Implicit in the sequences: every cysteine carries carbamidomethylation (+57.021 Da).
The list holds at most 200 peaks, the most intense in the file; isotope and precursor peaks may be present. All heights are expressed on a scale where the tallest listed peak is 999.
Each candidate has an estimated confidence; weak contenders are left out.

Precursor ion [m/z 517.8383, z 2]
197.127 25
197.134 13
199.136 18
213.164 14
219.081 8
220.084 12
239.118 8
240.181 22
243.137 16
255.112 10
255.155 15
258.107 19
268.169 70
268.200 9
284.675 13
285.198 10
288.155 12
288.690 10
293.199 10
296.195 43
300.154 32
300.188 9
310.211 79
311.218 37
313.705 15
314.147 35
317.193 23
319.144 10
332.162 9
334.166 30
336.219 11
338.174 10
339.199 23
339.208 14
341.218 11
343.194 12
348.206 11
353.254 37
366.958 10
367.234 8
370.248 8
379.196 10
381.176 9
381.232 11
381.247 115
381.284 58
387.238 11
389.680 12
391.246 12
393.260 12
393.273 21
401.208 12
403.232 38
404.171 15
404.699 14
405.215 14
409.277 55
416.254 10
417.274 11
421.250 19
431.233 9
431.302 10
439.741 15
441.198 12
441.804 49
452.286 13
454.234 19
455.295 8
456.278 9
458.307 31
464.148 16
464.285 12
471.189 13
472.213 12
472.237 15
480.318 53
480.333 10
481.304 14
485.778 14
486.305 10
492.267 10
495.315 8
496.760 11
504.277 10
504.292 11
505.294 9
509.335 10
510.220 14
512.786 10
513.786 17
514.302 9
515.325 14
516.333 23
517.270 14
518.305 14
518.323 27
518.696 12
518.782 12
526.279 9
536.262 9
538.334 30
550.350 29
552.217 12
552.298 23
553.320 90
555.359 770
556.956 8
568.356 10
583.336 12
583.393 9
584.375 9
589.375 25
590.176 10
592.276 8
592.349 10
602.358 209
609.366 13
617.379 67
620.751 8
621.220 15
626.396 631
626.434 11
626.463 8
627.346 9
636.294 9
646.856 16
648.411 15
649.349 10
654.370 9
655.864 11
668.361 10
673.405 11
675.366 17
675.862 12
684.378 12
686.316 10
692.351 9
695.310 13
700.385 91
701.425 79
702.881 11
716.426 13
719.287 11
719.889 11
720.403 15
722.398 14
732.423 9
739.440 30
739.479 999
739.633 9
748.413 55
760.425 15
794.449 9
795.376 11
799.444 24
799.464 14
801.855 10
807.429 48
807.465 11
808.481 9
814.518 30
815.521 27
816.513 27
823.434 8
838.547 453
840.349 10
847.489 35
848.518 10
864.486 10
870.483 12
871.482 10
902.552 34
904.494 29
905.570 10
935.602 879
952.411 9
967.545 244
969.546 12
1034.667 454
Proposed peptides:
  VPVIAPAVIR (99%)
Modifications: none | Chemical formula: C49H87N13O11 | Monoisotopic mass: 1033.6648 Da | Error: -2.7 ppm | Bond coverage: 7 of 9 | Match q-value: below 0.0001 | From protein: Uncharacterized protein (Amuc_1843, B2UN49) | Position in protein: 206-215 | Protein's organism: Akkermansia muciniphila | Neutral mass: 1033.662 Da | Order taken from the database: V8-R10
Identified fragments:
  458.307 y4
  555.359 y5
  626.396 y6
  313.705 y6++
  739.479 y7
  370.248 y7++
  838.547 y8
  935.602 y9
  197.127 b2
  296.195 b3
  409.277 b4
  480.318 b5
  648.411 b7
  538.334 y5-NH3
  609.366 y6-NH3
  268.200 a3
  381.284 a4
  1034.667 precursor
  310.211 int. PVI
  339.199 int. APAV
  381.247 int. PVIA
Probable co-eluting peptide: IAGELTPAVFHVAAR (3+), giving y3 317.193, y5 553.320, y6 700.385, y9 967.545

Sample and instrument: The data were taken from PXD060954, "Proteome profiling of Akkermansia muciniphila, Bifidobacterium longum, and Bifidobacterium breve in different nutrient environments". Species sampled: Akkermansia muciniphila ATCC BAA-835. The sample: strain: ATCC BAA-835; treatment: monoculture; medium: BHI base medium; material: cell pellet; time: 24 h. The digestion used trypsin. Instrument used: timsTOF Pro.